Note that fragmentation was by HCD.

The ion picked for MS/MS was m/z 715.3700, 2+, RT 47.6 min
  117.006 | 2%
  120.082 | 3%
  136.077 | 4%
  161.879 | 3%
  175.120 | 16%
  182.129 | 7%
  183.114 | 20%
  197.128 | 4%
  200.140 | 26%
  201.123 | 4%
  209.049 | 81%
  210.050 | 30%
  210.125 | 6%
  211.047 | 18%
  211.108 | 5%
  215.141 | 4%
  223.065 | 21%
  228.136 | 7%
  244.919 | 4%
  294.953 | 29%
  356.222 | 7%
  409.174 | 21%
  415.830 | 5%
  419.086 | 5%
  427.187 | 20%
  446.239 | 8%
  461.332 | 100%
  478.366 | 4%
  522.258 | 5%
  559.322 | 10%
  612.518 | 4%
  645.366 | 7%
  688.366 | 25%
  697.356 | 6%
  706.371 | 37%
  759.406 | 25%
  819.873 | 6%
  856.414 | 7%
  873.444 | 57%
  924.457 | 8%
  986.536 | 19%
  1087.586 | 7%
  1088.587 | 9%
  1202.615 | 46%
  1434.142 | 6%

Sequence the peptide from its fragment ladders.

The precursor has m/z 715.3700 and charge 2+, which gives a neutral mass of 1428.725 Da.

In the y series, reading runs from the C-terminus and begins at water plus a proton (19.018):
y1 175.120: +156.102 = R
y? 446.239: +271.119 = a gap, perhaps D + R
y? 559.322: +113.083 = L/I
y? 688.366: +129.044 = E
y? 759.406: +71.040 = A
y? 873.444: +114.038 = N
y? 986.536: +113.092 = L/I
y? 1087.586: +101.050 = T
y? 1202.615: +115.029 = D
Difference between MH+ and the last y ion: 227.12 = a gap, perhaps L/I + N, or Q + V

These steps get as far as <gap 227.12>DTLNAEL<gap 271.119>R, leaving the gaps open. Mass does not tell L from I, so L stands for either.

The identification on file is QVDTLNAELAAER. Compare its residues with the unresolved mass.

227.12 Da is QV, whose residues add up to 227.127.
271.119 Da is AAE, whose residues add up to 271.117.
Its calculated mass is 1428.721 Da, and the precursor gives 1428.725.

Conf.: 99%
Fragment matches: y1 = 175.120, TL-H2O internal = 197.128, a2 = 200.140, b2-H2O = 210.125, b2-NH3 = 211.108, TL internal = 215.141, b2 = 228.136, b4-NH3 = 427.187, y4 = 446.239, y5 = 559.322, y6 = 688.366, parent-H2O²⁺ = 706.371, y7 = 759.406, y8-NH3 = 856.414, y8 = 873.444, y9 = 986.536, y10 = 1087.586, y11 = 1202.615